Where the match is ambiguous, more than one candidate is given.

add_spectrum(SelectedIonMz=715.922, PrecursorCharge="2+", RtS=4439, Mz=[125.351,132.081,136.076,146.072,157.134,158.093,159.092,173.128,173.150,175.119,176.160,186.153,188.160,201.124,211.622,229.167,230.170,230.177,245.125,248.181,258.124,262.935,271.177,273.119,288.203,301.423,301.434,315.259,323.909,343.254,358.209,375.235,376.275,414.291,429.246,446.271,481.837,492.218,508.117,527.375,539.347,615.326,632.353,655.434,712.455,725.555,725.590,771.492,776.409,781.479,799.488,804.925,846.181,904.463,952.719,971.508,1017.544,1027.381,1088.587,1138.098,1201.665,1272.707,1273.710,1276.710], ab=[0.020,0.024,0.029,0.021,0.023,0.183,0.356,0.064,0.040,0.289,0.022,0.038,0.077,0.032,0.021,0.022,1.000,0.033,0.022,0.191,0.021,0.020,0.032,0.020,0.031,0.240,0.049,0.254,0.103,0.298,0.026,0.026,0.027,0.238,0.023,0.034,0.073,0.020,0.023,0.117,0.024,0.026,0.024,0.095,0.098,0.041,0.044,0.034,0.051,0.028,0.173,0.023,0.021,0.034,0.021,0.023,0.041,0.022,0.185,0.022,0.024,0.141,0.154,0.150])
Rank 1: [TMT6plex]-IALQGSWASLR
ID confidence: high, 99%
Competing matches: none close
Modified residues: a TMT 6/10/11-plex tag on the N-terminus
Molecular formula: C62[13C]4H108N17[15N]O17
Calculated mass: 1429.8244 Da
Bonds covered: 10 of 10
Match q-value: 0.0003
Protein: Voltage-dependent T-type calcium channel subunit alpha (Cacna1i, E9Q7P2)
Observed mass: 1429.829 Da
Order not fixed by the main ion series: none
Peak annotations: y1-NH3 at 158.093; immonium W at 159.092; internal SL-CO at 173.128; y1 at 175.119; internal SL at 201.124; intact tag at 230.170; internal WA at 258.124; y2-NH3 at 271.177; internal QGS at 273.119; y2 at 288.203; a1 at 315.259; b1 at 343.254; y3-NH3 at 358.209; y3 at 375.235; b2 at 414.291; y4-NH3 at 429.246; y4 at 446.271; b3 at 527.375; y5-NH3 at 615.326; y5 at 632.353; b4 at 655.434; b5 at 712.455; a6 at 771.492; y7 at 776.409; b6-H2O at 781.479; b6 at 799.488; y8 at 904.463; y9 at 1017.544; y10 at 1088.587

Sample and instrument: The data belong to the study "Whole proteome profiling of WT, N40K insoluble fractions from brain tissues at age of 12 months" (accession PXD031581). Origin (species): Mus musculus. Conditions of this sample: run type: fraction series; material: hippocampus; time: 12 months of age; extract: RIPA-insoluble fraction (8 M urea, 2% SDS); tmt mix: wild type and N40K transgenic; fraction: 32. Enzyme: trypsin. Tandem mass spectra were obtained on Q Exactive HF by means of HCD fragmentation.